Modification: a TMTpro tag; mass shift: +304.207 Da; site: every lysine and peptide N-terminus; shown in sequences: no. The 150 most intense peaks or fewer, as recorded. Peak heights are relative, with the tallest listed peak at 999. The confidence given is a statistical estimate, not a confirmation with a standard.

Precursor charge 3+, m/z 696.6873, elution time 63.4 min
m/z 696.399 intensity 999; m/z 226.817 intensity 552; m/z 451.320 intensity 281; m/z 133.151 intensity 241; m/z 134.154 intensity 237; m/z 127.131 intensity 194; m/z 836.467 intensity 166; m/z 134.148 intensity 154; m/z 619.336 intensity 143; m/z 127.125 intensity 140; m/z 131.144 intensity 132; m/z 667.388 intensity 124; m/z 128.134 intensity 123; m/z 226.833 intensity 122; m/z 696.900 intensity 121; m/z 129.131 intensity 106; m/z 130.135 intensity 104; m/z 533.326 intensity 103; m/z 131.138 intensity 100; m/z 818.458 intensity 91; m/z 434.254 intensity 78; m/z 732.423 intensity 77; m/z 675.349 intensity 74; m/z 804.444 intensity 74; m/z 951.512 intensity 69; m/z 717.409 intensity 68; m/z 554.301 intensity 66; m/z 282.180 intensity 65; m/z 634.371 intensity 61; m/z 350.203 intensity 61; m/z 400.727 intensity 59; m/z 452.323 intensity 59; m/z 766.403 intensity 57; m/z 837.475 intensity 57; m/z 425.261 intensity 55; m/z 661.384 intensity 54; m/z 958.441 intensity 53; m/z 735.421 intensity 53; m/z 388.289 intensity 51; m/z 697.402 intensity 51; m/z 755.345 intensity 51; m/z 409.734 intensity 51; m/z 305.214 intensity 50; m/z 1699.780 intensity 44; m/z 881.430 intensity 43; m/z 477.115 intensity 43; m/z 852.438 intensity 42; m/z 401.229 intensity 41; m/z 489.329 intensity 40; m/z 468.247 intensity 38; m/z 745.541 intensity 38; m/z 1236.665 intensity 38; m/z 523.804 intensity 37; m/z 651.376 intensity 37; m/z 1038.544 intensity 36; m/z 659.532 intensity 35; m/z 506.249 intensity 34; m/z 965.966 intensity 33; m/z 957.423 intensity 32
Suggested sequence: ANELM[+15.9949]EEFHIEHLR
Confidence: firm, 99%
Formula: C85[13C]7H143N23[15N]2O28S | Monoisotopic mass: 2087.0431 Da | Intensity explained: 35% | Bond coverage: 7 of 13 | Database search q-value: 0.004 | Observed mass: 2087.040 Da | Order not shown by the fragments: A1-E3, M5-E7, H12-R14
Annotated peaks: 425.261 y3+; 554.301 y4+; 667.388 y5+; 804.444 y6+; 951.512 y7+; 619.336 b3+; 732.423 b4+; 305.214 cleaved tag; 127.125 tag reporter; 127.131 tag reporter; 128.134 tag reporter; 129.131 tag reporter; 130.135 tag reporter; 131.138 tag reporter; 131.144 tag reporter; 133.151 tag reporter; 134.148 tag reporter; 134.154 tag reporter

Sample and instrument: Proteins were proteolysed with trypsin. Source instrument: Orbitrap Fusion Lumos.